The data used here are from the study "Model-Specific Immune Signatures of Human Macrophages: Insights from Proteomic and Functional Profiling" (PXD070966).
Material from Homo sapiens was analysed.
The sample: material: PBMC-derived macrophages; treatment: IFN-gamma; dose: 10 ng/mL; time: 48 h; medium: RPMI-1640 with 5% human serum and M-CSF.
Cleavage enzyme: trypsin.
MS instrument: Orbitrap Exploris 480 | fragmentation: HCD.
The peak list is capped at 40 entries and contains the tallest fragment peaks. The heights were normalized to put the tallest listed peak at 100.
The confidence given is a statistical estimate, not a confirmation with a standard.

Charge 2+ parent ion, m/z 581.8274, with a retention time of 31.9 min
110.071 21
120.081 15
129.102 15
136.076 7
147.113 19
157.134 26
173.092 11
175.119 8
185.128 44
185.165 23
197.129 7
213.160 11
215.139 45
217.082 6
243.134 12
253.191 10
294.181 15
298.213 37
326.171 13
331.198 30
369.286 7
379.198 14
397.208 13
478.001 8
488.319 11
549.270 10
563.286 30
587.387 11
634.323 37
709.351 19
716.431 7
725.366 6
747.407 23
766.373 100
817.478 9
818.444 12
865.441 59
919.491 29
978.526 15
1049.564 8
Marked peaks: 147.113 (y1 +K), 331.198 (y3 +PS), 709.351 (y7), 766.373 (y8 +G), 865.441 (y9 +V), 978.526 (y10 +I), 1049.564 (y11 +A), 185.128 (b2 +LA), 298.213 (b3 +I), 129.102 (y1-H2O), 634.323 (y6-H2O), 157.134 (a2), 185.165 (IV-CO internal), 213.160 (IV internal), 136.076 (Imm-Y)
Top hit: LAIVGGGYTPSK (prob. 99%)
PTMs: none
Molecular formula: C53H87N13O16
Error: +0.8 ppm
Bond coverage: 7 of 11
Species: Homo sapiens
Stretches of unproven order: G6-T9, P10-S11